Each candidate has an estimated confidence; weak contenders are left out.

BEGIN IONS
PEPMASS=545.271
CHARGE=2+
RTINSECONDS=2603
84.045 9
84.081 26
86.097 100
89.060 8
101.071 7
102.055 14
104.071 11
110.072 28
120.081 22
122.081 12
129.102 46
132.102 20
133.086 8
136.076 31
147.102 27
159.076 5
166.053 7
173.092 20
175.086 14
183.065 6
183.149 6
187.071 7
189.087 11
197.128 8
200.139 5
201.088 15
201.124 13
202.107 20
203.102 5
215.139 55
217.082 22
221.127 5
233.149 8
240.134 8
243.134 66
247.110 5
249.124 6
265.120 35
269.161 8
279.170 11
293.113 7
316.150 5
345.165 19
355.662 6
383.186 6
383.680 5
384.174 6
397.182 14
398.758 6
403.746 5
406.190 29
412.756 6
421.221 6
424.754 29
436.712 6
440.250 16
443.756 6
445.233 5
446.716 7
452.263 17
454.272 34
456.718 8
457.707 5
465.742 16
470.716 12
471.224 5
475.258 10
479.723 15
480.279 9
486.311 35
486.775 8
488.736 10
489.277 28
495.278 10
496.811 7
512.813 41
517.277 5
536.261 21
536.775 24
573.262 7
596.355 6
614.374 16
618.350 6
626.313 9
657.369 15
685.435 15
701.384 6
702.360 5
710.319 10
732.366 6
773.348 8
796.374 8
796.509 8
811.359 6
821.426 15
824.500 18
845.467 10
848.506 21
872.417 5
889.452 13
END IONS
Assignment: AETDRHTFL
P(correct): 95%
Competing matches: n/a
Modified residues: none
Chemical formula: C47H72N14O16
Theoretical neutral mass: 1088.5251 Da
Source protein: E3 ubiquitin-protein ligase TRIM62 (TRIM62, Q9BVG3)
Protein positions: 237-245
Organism: Homo sapiens
Annotation: 84.045 [Imm-E-H2O], 86.097 [Imm-L/I], 102.055 [Imm-E], 110.072 [Imm-H], 120.081 [Imm-F], 132.102 [y1], 173.092 [a2], 201.088 [b2], 279.170 [y2], 355.662 [b6²⁺], 397.182 [b7-H2O²⁺], 406.190 [b7²⁺], 436.712 [y7-NH3²⁺], 445.233 [y7²⁺], 470.716 [b8-H2O²⁺], 479.723 [b8²⁺], 517.277 [y4], 536.261 [precursor-H2O²⁺], 573.262 [b5], 710.319 [b6], 811.359 [b7], 872.417 [y7-NH3], 889.452 [y7]

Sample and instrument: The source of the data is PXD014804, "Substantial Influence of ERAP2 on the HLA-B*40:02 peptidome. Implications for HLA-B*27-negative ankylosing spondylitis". The sample under study is from Homo sapiens. Conditions of this sample: strain: HMy2.C1R transfected with HLA-B*40:02; material: B lymphoblastoid cells; extract: HLA class I-bound peptides (W6/32 immunoaffinity, acid elution). Digestion enzyme: none used. Note that the data were acquired on Q Exactive with HCD fragmentation.